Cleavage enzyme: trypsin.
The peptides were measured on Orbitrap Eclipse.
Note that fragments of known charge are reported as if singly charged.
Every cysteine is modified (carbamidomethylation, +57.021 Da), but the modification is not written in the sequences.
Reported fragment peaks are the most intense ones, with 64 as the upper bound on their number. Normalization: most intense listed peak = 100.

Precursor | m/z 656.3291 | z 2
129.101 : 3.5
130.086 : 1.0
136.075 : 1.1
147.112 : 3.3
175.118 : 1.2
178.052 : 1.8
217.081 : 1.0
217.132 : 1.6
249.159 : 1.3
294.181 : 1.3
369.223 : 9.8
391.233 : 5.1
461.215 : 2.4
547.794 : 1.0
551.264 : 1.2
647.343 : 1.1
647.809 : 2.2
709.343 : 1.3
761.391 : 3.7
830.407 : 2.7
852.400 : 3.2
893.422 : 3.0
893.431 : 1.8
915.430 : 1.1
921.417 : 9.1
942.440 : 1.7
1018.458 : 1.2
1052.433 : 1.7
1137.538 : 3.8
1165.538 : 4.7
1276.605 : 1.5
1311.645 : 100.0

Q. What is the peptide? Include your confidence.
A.
  YLRDVNCPFK (99%)

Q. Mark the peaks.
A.
147.112,y1
294.181,y2
391.233,y3
551.264,y4
647.343,b5
761.391,b6
921.417,b7
461.215,b7^2
1018.458,b8
1165.538,b9
129.101,y1-H2O
130.086,y1-NH3
249.159,a2
893.422,a7
1137.538,a9
647.809,precursor-NH3^2
1311.645,precursor
136.075,immonium Y

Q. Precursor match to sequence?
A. Using the theoretical m/z of 656.3293, one obtains an error of -0.4 ppm.

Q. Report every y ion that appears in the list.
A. y1, y2, y3 and y4.